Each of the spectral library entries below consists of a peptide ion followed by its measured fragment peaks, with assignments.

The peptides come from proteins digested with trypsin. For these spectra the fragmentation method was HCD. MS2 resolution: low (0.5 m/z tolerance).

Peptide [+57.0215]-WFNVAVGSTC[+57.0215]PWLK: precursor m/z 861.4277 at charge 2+
132.2	49	?
133.1	47	?
144.1	55	?
147.0	46	y1
159.1	57	immonium W
170.0	141	?
171.0	117	?
186.0	51	?
199.1	99	?
214.1	50	?
216.1	999	a1
217.1	101	?
232.1	57	?
234.1	369	?
244.1	104	b1
256.1	119	?
260.2	162	y2
262.0	61	?
284.1	271	?
285.1	85	?
289.1	243	?
317.1	74	?
318.1	144	?
344.1	63	?
361.2	49	?
363.1	361	a2
391.1	233	b2
392.1	48	b2 M+1
397.2	135	?
414.1	121	?
415.1	57	?
431.1	173	?
432.1	79	?
444.2	71	?
446.2	77	y3
460.2	62	?
502.2	67	?
505.1	406	b3
506.1	97	b3 M+1
530.3	85	?
543.3	695	y4
544.3	198	y4 M+1
558.2	46	?
559.3	53	?
576.2	62	a4
604.2	199	b4
605.2	59	b4 M+1
658.3	64	b5-NH3
675.3	62	b5
703.3	162	y5
704.3	49	y5 M+1
804.4	87	y6
891.5	86	y7
948.5	360	y8
949.4	162	y8 M+1
1047.5	269	y9
1048.5	98	y9 M+1
1118.6	400	y10
1119.5	164	y10 M+1
1217.6	105	y11
1218.6	48	y11 M+1
1331.7	159	y12
1332.7	83	y12 M+1
1478.8	61	y13
Certainty: fairly high